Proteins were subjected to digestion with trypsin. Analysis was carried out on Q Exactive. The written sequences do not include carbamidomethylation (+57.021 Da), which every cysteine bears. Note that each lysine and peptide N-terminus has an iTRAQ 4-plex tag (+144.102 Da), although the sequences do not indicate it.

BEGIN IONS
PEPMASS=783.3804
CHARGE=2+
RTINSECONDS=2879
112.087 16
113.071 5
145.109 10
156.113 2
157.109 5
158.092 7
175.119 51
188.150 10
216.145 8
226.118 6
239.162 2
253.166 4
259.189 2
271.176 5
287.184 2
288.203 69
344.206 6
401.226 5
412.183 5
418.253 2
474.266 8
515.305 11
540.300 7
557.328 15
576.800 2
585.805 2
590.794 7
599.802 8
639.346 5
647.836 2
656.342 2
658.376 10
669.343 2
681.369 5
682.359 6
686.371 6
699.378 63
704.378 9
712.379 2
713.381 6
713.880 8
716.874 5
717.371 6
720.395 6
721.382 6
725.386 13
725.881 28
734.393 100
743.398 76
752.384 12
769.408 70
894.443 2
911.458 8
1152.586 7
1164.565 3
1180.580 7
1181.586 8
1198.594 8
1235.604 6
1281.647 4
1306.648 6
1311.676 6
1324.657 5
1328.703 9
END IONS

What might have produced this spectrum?
1. AAGGRET(ph)PQGELR - almost certain

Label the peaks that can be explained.
mz,ion
175.119,y1+
288.203,y2+
474.266,y4+
699.378,y6+
216.145,b1+
287.184,b2+
344.206,b3+
401.226,b4+
557.328,b5+
686.371,b6+
157.109,y1-H2O+
158.092,y1-NH3+
271.176,y2-NH3+
681.369,y6-H2O+
911.458,y8-H3PO4+
540.300,b5-NH3+
669.343,b6-NH3+
769.408,b7-H3PO4+
1180.580,b11-H3PO4+
590.794,b11-H3PO4++
188.150,a1+
259.189,a2+
658.376,a6+
734.393,precursor-H3PO4++
226.118,int PQ
412.183,int PQGE
112.087,imm(R-NH3)
145.109,whole tag
1181.586,b11-H3PO4+ iso1

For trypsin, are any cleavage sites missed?
The number of missed sites is 1: after R5.